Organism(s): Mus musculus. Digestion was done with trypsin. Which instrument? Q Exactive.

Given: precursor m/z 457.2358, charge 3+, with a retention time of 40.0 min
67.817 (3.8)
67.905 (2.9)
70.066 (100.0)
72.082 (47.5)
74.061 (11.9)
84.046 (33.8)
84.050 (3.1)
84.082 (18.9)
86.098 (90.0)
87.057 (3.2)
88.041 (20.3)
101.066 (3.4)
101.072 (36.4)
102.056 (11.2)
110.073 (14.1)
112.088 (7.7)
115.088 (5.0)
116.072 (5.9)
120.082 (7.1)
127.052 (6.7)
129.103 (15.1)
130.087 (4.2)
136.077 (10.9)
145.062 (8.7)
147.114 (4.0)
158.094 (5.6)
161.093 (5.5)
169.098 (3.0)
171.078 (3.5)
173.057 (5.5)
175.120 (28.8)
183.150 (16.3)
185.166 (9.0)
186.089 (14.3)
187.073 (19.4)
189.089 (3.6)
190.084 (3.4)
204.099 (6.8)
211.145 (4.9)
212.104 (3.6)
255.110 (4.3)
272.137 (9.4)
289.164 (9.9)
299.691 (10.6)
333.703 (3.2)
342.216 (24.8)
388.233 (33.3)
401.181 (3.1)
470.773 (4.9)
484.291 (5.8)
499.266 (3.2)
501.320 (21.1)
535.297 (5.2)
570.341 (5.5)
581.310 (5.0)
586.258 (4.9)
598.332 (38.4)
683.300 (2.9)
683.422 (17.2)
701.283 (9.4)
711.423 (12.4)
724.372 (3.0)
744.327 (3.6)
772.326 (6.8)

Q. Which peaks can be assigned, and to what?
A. 175.12 [y1 +R], 289.16 [y2 +N], 388.23 [y3 +V], 501.32 [y4 +I], 299.69 [y5(2+) +P], 470.77 [y8(2+) +RDA], 535.30 [y9(2+) +E], 173.06 [b2 +DG], 586.26 [b5 +QER], 701.28 [b6 +D], 772.33 [b7 +A], 158.09 [y1-17], 272.14 [y2-17], 484.29 [y4-17], 88.04 [a1], 145.06 [a2], 744.33 [a7], 169.10 [AP internal], 183.15 [PI-28 internal], 186.09 [GQ internal], 187.07 [DA internal], 211.15 [PI internal], 401.18 [ERD internal], 70.07 [imm. P], 72.08 [imm. V], 84.05 [imm. E-18], 86.10 [imm. L/I], 87.06 [imm. N], 101.07 [imm. Q], 102.06 [imm. E], 112.09 [imm. R-17]

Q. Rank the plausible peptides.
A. DGQERDAPIVNR
Estimated confidence: 0.99

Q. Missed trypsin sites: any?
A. Yes, 1; the enzyme did not cut after R5.

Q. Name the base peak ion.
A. Ion: imm. P. m/z: 70.066. Corresponds to the immonium ion of proline.

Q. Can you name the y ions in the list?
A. y1, y2, y3, y4, y5, y8 and y9.

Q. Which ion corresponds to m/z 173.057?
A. That's b2 at m/z 173.057, in other words the first 2 residues (DG), charge 1+.